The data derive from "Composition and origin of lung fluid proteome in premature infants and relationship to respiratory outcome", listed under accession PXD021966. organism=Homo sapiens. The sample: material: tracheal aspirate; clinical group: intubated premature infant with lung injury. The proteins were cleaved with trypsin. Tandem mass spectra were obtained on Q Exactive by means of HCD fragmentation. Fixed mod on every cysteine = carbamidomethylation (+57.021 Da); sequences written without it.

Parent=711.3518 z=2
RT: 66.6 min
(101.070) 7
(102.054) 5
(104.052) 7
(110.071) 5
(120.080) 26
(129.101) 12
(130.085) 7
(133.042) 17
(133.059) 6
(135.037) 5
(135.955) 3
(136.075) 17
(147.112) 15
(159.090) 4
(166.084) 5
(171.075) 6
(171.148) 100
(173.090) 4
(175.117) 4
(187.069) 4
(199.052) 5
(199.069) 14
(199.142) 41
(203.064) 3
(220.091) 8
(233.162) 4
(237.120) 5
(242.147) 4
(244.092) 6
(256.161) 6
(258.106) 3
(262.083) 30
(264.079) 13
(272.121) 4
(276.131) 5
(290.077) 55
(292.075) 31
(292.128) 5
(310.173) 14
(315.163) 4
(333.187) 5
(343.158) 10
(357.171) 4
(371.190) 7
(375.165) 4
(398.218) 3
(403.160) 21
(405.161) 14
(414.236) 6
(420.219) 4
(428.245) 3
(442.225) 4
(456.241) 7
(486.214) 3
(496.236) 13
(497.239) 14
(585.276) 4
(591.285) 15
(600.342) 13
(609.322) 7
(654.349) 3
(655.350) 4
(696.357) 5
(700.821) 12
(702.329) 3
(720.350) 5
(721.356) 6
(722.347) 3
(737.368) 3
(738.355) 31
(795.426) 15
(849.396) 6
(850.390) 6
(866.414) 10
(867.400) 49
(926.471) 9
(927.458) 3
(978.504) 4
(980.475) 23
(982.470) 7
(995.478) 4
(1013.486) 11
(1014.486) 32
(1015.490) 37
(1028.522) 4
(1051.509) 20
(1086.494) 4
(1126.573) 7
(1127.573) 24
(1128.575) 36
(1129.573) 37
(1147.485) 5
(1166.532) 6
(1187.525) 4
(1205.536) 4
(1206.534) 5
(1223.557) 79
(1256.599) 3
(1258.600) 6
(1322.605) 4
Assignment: VVGDALEFGNSWK (prob. 99%)
Elemental formula: C65H96N16O20
Monoisotopic mass: 1420.6987 Da
Precursor error: -6.8 ppm
Intensity explained: 41%
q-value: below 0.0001
Protein match: Mucin-5B (MUC5B, Q9HC84)
Protein's organism: Homo sapiens
Assignments:
147.112,y1
333.187,y2
420.219,y3
591.285,y5
738.355,y6
867.400,y7
980.475,y8
1051.509,y9
1166.532,y10
1223.557,y11
199.142,b2
256.161,b3
371.190,b4
442.225,b5
129.101,y1-H2O
130.085,y1-NH3
720.350,y6-H2O
1205.536,y11-H2O
1206.534,y11-NH3
171.148,a2
244.092,int GDA
272.121,int VGD
343.158,int VGDA
357.171,int GDAL
102.054,immonium E
120.080,immonium F
159.090,immonium W